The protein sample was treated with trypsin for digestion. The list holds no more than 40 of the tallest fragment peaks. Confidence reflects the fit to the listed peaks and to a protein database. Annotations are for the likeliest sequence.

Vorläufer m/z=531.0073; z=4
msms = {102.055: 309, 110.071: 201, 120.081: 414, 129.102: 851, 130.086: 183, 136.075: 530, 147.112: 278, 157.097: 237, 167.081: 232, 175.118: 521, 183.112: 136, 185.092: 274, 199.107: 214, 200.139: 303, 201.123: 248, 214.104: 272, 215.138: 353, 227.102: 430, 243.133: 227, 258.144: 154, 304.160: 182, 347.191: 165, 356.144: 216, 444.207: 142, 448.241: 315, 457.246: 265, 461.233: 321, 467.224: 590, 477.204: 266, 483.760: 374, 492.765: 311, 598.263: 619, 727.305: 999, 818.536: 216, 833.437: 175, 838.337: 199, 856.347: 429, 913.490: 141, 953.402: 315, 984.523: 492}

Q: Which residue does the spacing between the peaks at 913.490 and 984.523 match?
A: With a residue mass of 71.037, alanine (A) matches the gap of 71.033.

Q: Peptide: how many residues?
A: 18 residues long.

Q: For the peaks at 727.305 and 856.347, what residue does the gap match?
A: A difference of 129.042 is observed; it matches glutamate (E), residue mass 129.043.

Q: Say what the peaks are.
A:
175.118  y1
304.160  y2
467.224  y3
598.263  y4
727.305  y5
856.347  y6
953.402  y7
477.204  y7^2+
913.490  b8
457.246  b8^2+
984.523  b9
492.765  b9^2+
838.337  y6-H2O
448.241  b8-H2O^2+
483.760  b9-H2O^2+
157.097  internal PS-CO
167.081  internal PS-H2O
183.112  internal VT-H2O
185.092  internal PS
199.107  internal PE-CO
201.123  internal VT
227.102  internal PE
356.144  internal PEE
102.055  immonium E
110.071  immonium H
136.075  immonium Y

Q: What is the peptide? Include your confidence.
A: KGHYLNVTAPSPEEMYER (secure, 99%)

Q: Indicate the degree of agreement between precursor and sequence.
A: Theory gives m/z 531.0072; the error is then +0.2 ppm.

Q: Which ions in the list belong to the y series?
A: y1, y2, y3, y4, y5, y6 and y7.

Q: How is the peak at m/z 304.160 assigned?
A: At m/z 304.160: y2, corresponding to the last 2 residues (ER), charge 1+.